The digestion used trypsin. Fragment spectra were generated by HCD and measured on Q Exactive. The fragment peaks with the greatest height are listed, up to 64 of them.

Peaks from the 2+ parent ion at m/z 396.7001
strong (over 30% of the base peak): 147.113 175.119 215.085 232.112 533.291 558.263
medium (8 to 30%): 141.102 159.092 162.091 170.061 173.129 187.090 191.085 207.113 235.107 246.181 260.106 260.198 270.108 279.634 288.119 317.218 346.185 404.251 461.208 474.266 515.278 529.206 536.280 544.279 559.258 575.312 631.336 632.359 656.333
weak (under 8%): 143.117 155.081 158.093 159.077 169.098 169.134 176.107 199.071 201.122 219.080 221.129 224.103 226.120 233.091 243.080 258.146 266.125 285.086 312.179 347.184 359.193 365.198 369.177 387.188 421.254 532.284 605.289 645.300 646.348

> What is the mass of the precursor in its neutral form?
791.386 Da, found by subtracting 1.00728 from the m/z and multiplying the difference by 2.

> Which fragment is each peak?
| m/z | ion |
|---|---|
| 147.113 | y1 +K |
| 246.181 | y2 +V |
| 317.218 | y3 +A |
| 404.251 | y4 +S |
| 533.291 | y5 +E |
| 632.359 | y6 +V |
| 260.106 | b2 +C(cam)V |
| 515.278 | y5-H2O |
| 258.146 | y5-H2O^2 |
| 529.206 | b5-H2O |
| 232.112 | a2 |
| 270.108 | int(ESA-H2O) |
| 288.119 | int(ESA) |
| 387.188 | int(VESA) |

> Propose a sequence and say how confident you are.
C(cam)VESAVK - near certain, 99%

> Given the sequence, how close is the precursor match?
Computed m/z 396.6996, giving +1.1 ppm error.